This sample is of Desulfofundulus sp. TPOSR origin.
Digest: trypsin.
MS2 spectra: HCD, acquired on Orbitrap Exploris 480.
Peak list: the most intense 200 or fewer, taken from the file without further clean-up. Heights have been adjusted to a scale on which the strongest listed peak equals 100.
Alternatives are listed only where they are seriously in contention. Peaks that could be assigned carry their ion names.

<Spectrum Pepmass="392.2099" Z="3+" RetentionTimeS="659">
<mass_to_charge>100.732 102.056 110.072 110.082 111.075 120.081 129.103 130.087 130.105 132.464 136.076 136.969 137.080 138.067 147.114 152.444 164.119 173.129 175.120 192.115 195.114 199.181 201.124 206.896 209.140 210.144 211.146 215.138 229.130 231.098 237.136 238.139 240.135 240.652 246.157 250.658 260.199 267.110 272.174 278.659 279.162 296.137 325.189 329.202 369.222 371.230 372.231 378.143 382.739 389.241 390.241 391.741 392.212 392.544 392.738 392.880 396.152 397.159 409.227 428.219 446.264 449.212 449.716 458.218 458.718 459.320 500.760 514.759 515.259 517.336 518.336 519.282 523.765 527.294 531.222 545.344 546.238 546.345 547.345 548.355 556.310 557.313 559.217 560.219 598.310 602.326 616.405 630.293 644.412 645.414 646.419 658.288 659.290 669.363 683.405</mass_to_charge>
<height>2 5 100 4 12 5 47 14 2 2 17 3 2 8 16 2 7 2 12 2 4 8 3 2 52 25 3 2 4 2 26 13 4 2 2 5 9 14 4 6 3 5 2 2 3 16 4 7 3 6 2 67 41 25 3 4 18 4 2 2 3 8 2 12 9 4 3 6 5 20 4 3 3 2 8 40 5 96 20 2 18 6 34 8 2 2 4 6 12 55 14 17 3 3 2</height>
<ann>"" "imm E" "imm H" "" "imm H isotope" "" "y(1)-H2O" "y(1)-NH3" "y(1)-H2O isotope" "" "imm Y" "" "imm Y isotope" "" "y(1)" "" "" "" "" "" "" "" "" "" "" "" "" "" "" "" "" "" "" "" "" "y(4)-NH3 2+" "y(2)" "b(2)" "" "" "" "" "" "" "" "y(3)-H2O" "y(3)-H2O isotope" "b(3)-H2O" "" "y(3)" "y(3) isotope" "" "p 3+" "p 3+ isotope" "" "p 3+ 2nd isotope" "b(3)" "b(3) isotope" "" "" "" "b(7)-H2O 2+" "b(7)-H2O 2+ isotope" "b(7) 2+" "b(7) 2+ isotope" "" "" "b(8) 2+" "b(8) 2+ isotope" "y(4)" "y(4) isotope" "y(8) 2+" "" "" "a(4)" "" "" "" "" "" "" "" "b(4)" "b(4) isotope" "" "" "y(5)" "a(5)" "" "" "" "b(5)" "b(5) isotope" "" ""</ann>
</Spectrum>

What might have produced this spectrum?
HEEYVKEIK (99%)

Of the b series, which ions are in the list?
b2, b3, b4, b5, b7 and b8.

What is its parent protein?
endopeptidase La (lonC, A0A6N7IUR4, Desulfofundulus thermobenzoicus), residues 125 to 133 (shared; other genes: 1).

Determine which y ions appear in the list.
y1, y2, y3, y4, y5 and y8.